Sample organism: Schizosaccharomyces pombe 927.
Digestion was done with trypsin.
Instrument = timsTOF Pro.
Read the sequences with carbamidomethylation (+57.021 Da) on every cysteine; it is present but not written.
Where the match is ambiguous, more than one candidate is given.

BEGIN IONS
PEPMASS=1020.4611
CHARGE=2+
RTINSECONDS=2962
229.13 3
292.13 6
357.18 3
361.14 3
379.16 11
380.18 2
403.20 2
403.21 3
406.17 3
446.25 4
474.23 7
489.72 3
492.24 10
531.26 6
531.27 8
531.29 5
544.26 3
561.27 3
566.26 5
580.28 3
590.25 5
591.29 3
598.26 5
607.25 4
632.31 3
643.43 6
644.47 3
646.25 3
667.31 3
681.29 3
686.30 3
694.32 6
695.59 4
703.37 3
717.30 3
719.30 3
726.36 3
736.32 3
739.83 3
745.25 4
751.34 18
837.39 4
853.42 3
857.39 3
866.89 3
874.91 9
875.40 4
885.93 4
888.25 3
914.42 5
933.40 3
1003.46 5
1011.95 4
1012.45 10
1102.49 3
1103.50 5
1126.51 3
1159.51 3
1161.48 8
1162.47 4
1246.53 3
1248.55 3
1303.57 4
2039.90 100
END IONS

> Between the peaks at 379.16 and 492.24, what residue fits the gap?
gap=113.08; residue=leucine or isoleucine (L/I); residue mass=113.08

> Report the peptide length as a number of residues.
It contains 21 residues.

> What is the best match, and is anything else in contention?
YQSLSSAGSGSTYGYGAGGNR - 99%

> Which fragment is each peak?
y4+: 403.21
y5+: 474.23
y6+: 531.26
y7+: 694.32
y8+: 751.34
y9+: 914.42
y11+: 1102.49
y12+: 1159.51
y13+: 1246.53
y14+: 1303.57
y19++: 874.91
b2+: 292.13
b3+: 379.16
b4+: 492.24
b12+: 1126.51
b5-H2O+: 561.27
prec-NH3++: 1011.95
prec+: 2039.90

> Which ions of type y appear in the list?
y4, y5, y6, y7, y8, y9, y11, y12, y13, y14 and y19.

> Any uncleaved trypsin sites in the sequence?
No.

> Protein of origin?
Uncharacterized protein PB21E7.11 (SPBPB21E7.11, G2TRR9), residues 110 to 130.